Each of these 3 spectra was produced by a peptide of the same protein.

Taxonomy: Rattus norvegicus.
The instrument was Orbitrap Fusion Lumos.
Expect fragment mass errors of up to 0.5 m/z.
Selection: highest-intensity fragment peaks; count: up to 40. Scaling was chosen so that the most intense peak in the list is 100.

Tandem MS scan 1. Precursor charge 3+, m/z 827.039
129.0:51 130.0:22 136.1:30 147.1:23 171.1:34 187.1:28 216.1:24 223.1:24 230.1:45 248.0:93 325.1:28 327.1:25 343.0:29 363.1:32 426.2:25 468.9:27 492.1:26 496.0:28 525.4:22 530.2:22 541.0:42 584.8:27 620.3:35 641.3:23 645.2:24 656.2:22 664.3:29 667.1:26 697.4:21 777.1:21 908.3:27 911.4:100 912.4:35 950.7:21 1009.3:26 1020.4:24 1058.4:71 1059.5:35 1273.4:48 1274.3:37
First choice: LGGDGS[+79.9663]PTQVDVSQFGSFKEDTK [fairly confident]
Fragment matches: y1-H2O (129.0), y1 (147.1), b2 (171.1), y2-H2O (230.1), y2 (248.0), b4-H2O (325.1), b4 (343.0), y3 (363.1), y4 (492.1), y5 (620.3), y16²⁺ (908.3), y8 (911.4), y8 M+1 (912.4), b11-H3PO4 (1009.3), y19-H3PO4²⁺ (1020.4), y9 (1058.4), y9 M+1 (1059.5), y11 (1273.4), y11 M+1 (1274.3)

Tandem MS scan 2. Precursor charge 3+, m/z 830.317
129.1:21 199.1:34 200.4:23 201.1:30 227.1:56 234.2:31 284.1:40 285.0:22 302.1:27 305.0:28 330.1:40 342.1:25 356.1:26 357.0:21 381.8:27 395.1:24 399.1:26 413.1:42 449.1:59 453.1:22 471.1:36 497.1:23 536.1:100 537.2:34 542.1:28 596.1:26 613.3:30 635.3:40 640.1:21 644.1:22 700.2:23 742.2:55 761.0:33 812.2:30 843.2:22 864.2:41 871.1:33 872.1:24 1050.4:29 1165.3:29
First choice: AET[+79.9663]EEAEEPEEDGEDNVSGSASK [confident]
Fragment matches: y1-H2O (129.1), b2 (201.1), y2 (234.2), b3-H3PO4 (284.1), y3 (305.0), b6²⁺ (356.1), b3 (381.8), b4-H3PO4 (413.1), y5 (449.1), y10²⁺ (497.1), y6 (536.1), y6 M+1 (537.2), b5-H3PO4 (542.1), b6-H3PO4 (613.3), y7 (635.3), b5 (640.1), b13-H3PO4²⁺ (700.2), b7-H3PO4 (742.2), y15²⁺ (761.0), a7 (812.2), y9 (864.2), b15²⁺ or b8-H3PO4 (871.1), y11 (1050.4), y12 (1165.3)

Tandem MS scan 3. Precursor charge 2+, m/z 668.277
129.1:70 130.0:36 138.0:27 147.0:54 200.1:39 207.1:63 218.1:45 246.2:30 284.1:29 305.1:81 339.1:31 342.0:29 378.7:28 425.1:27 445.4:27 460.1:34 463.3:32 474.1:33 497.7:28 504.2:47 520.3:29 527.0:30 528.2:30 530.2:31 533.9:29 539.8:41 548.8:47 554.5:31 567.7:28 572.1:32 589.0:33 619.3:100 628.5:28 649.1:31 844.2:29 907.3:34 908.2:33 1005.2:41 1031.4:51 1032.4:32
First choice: HS[+79.9663]PTEDEEIAK [confident]
Fragment matches: y1-H2O (129.1), y1 (147.0), y2-H2O (200.1), b2-H3PO4 (207.1), y2 (218.1), b2 (305.1), y4 (460.1), b5-H3PO4 (533.9), y5 (589.0), parent-H3PO4²⁺ (619.3), b6-H3PO4 (649.1), b8-H3PO4 (907.3), b8 (1005.2), y9 (1031.4), y9 M+1 (1032.4)

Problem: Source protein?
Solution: Microtubule-associated protein 1B (Map1b, P15205).